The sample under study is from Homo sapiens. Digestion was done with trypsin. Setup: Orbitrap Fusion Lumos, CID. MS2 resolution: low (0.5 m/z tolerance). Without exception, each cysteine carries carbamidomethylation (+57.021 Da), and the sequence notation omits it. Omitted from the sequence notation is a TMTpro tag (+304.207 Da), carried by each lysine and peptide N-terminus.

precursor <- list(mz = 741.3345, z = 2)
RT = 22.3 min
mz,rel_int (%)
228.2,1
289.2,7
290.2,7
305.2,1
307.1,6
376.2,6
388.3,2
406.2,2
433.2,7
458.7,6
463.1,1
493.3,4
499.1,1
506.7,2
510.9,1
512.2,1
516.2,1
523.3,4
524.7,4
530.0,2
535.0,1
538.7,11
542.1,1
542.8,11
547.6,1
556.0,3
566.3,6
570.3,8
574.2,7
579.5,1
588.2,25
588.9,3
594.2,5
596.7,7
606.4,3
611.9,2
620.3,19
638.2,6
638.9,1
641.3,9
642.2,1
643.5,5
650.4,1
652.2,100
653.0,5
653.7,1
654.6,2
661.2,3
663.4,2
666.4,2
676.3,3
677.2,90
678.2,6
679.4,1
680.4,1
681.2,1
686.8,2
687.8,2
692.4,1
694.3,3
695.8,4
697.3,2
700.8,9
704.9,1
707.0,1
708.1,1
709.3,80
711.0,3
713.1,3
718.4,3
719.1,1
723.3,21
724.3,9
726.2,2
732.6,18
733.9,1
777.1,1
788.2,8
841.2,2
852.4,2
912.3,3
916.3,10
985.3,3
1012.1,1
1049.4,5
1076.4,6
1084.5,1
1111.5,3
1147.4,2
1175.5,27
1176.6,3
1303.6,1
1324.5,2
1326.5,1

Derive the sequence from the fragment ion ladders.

Precursor at m/z 741.3345 and 2+, hence neutral mass 1480.654 Da.

y series, reading in from the C-terminus, initial value water plus a proton (19.018):
y2 307.1: +288.1 = possibly C(+57.02) + Q (order not shown)
y3 406.2: +99.1 = V
y4 566.3: +160.1 = C(+57.02)
y5 694.3: +128.0 = Q
y6 841.2: +146.9 = a mass that would fit F, or M(+15.99)
y7 912.3: +71.1 = A
y8 1049.4: +137.1 = H
Remainder from the last y ion to MH+: 432.3 = Q with the terminal +304.21

b ladder from the N-terminus, baseline proton = 1.007:
b1 433.2: +432.2 = Q with the terminal +304.21
b2 570.3: +137.1 = H
b3 641.3: +71.0 = A
b4 788.2: +146.9 = a mass that would fit F, or M(+15.99)
b5 916.3: +128.1 = Q
b6 1076.4: +160.1 = C(+57.02)
b7 1175.5: +99.1 = V
Delta mass, final b ion to full peptide (MH+ minus water): 288.2 = possibly C(+57.02) + Q (order not shown)

Reading, N- to C-terminus: QHA[gap 146.9]QCV[gap 288.1] (unresolved stretches are given as masses).

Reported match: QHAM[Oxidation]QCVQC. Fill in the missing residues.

146.9 Da is M[Oxidation], whose residues add up to 147.035.
288.1 Da is QC[Carbamidomethyl], whose residues add up to 288.089.
The whole peptide comes to 1480.655 Da, against 1480.654 measured.

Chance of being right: 99%
Peak annotations: 307.1 is y2; 406.2 is y3; 433.2 is b1; 538.7 is b6²⁺; 566.3 is y4; 570.3 is b2; 588.2 is b7²⁺; 641.3 is b3; 642.2 is b3 13C; 652.2 is b8²⁺; 677.2 is y5-NH3; 678.2 is y5-NH3 13C; 694.3 is y5; 732.6 is precursor-H2O²⁺; 788.2 is b4; 841.2 is y6; 912.3 is y7; 916.3 is b5; 1049.4 is y8; 1076.4 is b6; 1175.5 is b7; 1176.6 is b7 13C